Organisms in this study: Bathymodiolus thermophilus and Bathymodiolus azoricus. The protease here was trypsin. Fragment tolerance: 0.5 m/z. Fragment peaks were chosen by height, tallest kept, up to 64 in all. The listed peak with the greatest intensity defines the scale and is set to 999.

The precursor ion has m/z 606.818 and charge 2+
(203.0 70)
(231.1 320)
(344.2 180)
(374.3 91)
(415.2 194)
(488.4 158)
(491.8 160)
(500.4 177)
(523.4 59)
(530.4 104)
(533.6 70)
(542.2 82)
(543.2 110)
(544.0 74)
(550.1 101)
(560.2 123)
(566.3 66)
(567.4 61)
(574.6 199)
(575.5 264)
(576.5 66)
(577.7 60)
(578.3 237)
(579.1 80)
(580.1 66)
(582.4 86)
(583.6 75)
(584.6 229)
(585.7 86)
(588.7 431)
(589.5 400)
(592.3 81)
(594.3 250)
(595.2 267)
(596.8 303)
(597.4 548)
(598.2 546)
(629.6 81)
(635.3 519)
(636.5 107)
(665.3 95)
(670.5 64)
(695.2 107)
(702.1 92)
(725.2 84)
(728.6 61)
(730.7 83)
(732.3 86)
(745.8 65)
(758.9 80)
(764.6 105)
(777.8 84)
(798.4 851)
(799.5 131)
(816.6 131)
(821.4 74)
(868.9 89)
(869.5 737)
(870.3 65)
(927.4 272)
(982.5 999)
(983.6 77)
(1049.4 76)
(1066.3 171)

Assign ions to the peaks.
y3	374.3
y4	488.4
y5	635.3
y6	798.4
y7	869.5
y8	982.5
y8++	491.8
b2	231.1
b3	344.2
b4	415.2
b5	578.3
b5-H2O	560.2
b7-H2O	821.4
b9-NH3	1049.4
precursor-H2O++	597.4
y5 M+1	636.5
y6 M+1	799.5
y7 M+1	870.3
y8 M+1	983.6

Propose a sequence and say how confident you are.
TEIAYFNNIK (confidence 0.99)